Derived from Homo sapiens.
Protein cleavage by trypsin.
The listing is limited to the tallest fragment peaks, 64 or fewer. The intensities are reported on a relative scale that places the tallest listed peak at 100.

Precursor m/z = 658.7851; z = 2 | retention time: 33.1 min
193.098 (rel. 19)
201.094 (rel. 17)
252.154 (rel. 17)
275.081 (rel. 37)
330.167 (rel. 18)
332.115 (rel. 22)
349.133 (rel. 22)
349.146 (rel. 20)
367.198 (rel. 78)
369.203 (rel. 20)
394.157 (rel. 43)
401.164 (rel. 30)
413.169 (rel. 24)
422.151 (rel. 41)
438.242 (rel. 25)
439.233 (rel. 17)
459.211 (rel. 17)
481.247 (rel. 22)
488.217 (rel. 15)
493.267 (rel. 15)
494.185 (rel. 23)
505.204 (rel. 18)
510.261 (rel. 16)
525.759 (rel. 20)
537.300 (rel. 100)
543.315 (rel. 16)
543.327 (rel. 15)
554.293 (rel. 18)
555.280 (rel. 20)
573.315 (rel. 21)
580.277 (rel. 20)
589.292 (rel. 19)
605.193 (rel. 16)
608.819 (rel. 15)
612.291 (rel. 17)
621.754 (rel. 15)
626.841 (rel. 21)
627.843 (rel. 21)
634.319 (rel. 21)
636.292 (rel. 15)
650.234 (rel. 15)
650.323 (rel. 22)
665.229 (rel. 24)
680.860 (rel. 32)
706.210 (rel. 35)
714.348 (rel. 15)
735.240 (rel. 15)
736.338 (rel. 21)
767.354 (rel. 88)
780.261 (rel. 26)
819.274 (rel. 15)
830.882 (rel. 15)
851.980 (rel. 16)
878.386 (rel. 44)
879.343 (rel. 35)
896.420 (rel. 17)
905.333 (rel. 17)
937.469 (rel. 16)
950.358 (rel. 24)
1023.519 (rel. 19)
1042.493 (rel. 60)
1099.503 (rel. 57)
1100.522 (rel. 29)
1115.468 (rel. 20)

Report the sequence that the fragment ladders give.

Precursor (2+) at m/z 658.7851: neutral mass 1315.556 Da.

y ladder (C-terminus first), start = water + proton (19.018):
y 367.198: +348.180 = an open gap
y 438.242: +71.044 = A
y 537.300: +99.058 = V
y 767.354: +230.054 = maybe D + D
y 1042.493: +275.139 = a gap, perhaps F + Q, or K + M(+15.99)
y 1099.503: +57.010 = G
Step from the final y ion to the whole peptide (MH+): 217.06 = C(+57.02) with the terminal +57.02

From the N-terminus, the b series, with one proton (1.007) as its origin:
b2 275.081: +274.074 = a gap, perhaps C(+57.02) + N
b3 422.151: +147.070 = F
b5 665.229: +243.078 = a gap, perhaps D + Q, or E + N
b6 780.261: +115.032 = D
b7 879.343: +99.082 = V

Joining the ladders at b 422.151 and y 767.354: 128.07 = Q
Joining the ladders at b 665.229 and y 767.354: 115.01 = D

These steps get as far as (cam)-C(cam)GFQDDVA<348.180>, leaving the gaps open.

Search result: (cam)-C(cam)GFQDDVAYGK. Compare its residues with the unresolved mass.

348.180 = YGK (calculated 348.180)
Its calculated mass is 1315.550 Da, and the precursor gives 1315.556.

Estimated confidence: strong, 90%
Peaks accounted for: 275.081 [b2]; 367.198 [y3]; 394.157 [a3]; 401.164 [internal-DDVA]; 422.151 [b3]; 438.242 [y4]; 537.300 [y5]; 634.319 [y6-H2O]; 665.229 [b5]; 767.354 [y7]; 780.261 [b6]; 878.386 [y8-NH3]; 879.343 [b7]; 950.358 [b8]; 1042.493 [y9]; 1099.503 [y10]